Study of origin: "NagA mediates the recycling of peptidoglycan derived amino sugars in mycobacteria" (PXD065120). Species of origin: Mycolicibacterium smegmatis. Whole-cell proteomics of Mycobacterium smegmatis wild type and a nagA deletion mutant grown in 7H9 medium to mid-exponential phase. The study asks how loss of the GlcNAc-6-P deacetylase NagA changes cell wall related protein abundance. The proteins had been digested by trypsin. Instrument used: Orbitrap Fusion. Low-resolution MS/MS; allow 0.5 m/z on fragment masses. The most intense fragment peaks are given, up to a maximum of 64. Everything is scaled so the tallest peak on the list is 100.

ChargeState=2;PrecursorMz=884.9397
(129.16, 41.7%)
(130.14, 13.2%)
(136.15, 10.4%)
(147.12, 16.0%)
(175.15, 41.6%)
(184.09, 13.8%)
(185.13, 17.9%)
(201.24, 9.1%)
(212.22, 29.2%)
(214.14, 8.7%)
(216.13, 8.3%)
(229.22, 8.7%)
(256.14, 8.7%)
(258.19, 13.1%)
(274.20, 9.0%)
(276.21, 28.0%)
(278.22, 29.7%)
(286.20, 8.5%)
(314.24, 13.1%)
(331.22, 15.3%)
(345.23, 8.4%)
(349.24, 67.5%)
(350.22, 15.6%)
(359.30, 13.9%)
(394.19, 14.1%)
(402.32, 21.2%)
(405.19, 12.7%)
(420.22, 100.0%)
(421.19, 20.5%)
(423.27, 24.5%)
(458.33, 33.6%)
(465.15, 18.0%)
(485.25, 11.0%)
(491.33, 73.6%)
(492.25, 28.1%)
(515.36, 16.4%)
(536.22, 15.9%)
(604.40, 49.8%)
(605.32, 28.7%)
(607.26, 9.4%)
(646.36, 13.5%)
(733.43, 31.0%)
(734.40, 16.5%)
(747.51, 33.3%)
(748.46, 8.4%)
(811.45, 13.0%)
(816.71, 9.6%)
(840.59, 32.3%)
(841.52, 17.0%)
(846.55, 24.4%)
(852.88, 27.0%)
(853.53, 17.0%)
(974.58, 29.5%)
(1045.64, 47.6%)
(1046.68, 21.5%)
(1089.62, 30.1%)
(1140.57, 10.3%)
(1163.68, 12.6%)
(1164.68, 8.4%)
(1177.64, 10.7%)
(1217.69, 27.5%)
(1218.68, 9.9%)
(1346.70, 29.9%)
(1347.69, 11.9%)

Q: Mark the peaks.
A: 175.15 is y1 +R, 274.20 is y2 +V, 331.22 is y3 +G, 402.32 is y4 +A, 515.36 is y5 +L, 646.36 is y6 +M, 747.51 is y7 +T, 846.55 is y8 +V, 974.58 is y9 +Q, 1089.62 is y10 +D, 1217.69 is y11 +Q, 1346.70 is y12 +E, 811.45 is y14++ +KF, 276.21 is b2 +M[Oxidation]K, 423.27 is b3 +F, 256.14 is y2-H2O, 314.24 is y3-NH3, 258.19 is b2-H2O, 405.19 is b3-H2O, 748.46 is y7 iso1, 1218.68 is y11 iso1, 1347.69 is y12 iso1

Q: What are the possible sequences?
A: M[Oxidation]KFEQDQVTMLAGVR
Estimated probability: 0.99
Runners-up: -

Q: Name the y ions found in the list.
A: y1, y2, y3, y4, y5, y6, y7, y8, y9, y10, y11, y12 and y14.

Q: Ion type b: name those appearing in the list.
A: b2 and b3.

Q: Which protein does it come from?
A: Chorismate synthase (aroC, A0QWQ9), residues 50 to 64.

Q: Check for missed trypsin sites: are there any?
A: The count is 1, after K2.